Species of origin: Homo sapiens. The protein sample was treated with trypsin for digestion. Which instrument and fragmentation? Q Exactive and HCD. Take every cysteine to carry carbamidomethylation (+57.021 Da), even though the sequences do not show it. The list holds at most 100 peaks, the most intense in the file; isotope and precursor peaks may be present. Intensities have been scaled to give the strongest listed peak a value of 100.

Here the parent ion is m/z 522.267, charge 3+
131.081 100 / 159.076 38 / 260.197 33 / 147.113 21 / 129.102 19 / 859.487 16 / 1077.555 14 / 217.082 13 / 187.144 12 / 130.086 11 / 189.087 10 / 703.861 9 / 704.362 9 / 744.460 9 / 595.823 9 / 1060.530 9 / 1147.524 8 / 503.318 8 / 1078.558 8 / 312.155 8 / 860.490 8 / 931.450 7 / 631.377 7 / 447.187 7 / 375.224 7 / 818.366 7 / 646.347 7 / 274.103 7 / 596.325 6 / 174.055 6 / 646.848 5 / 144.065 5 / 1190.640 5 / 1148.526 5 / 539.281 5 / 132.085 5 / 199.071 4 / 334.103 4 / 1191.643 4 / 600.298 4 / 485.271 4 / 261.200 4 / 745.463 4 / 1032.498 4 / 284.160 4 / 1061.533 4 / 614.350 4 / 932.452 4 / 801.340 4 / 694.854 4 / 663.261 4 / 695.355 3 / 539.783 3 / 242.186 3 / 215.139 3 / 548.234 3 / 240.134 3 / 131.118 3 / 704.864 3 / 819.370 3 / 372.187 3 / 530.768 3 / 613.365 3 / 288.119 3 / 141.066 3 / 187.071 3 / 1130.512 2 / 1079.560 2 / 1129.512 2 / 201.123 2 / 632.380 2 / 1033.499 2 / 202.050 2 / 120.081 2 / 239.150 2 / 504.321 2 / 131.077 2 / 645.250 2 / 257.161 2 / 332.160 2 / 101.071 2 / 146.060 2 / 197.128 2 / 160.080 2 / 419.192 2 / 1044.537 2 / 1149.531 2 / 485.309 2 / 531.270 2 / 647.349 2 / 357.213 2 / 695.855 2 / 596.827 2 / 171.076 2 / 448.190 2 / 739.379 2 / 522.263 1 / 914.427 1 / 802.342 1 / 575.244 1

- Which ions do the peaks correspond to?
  [(147.11, "y1+ +K"), (260.20, "y2+ +L"), (375.22, "y3+ +D"), (503.32, "y4+ +K"), (631.38, "y5+ +Q"), (744.46, "y6+ +I"), (859.49, "y7+ +D"), (1077.56, "y8+ +W(+31.99)"), (539.28, "y8++"), (1190.64, "y9+ +L"), (595.82, "y9++"), (646.35, "y10++ +T"), (703.86, "y11++ +D"), (739.38, "y12++ +A"), (159.08, "b2+ +SA"), (274.10, "b3+ +D"), (129.10, "y1-H2O+"), (130.09, "y1-NH3+"), (242.19, "y2-H2O+"), (357.21, "y3-H2O+"), (485.31, "y4-H2O+"), (613.37, "y5-H2O+"), (614.35, "y5-NH3+"), (1060.53, "y8-NH3+"), (530.77, "y8-NH3++"), (694.85, "y11-H2O++"), (141.07, "b2-H2O+"), (131.08, "a2+"), (522.26, "p+++"), (187.07, "internal AD"), (187.14, "internal TL-CO"), (189.09, "internal DT-CO"), (197.13, "internal TL-H2O"), (199.07, "internal DT-H2O"), (215.14, "internal TL"), (217.08, "internal DT"), (257.16, "internal QK"), (288.12, "internal ADT"), (332.16, "internal LW(+31.99)"), (334.10, "internal W(+31.99)D"), (372.19, "internal QKD"), (447.19, "internal LW(+31.99)D"), (485.27, "internal DIQK"), (548.23, "internal DTLW(+31.99)"), (575.24, "internal W(+31.99)DIQ"), (101.07, "imm Q"), (132.09, "a2+ isotope"), (160.08, "b2+ isotope"), (261.20, "y2+ isotope"), (448.19, "internal LW(+31.99)D isotope"), (504.32, "y4+ isotope"), (531.27, "y8-NH3++ isotope"), (539.78, "y8++ isotope"), (596.33, "y9++ isotope"), (596.83, "y9++ 2nd isotope"), (632.38, "y5+ isotope"), (646.85, "y10++ isotope"), (647.35, "y10++ 2nd isotope"), (695.36, "y11-H2O++ isotope"), (695.86, "y11-H2O++ 2nd isotope"), (704.36, "y11++ isotope"), (704.86, "y11++ 2nd isotope"), (745.46, "y6+ isotope"), (860.49, "y7+ isotope"), (1061.53, "y8-NH3+ isotope"), (1078.56, "y8+ isotope"), (1079.56, "y8+ 2nd isotope"), (1191.64, "y9+ isotope")]

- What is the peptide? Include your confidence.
  SADTLW(+31.99)DIQKDLK (probable)

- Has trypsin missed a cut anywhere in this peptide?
  The chain stayed uncut after K10, which makes 1.

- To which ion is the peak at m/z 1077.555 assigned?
  mz=1077.555; ion=y8+; description=the last 8 residues (WDIQKDLK), charge 1+

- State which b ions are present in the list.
  b2 and b3.

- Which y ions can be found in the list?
  y1, y2, y3, y4, y5, y6, y7, y8, y9, y10, y11 and y12.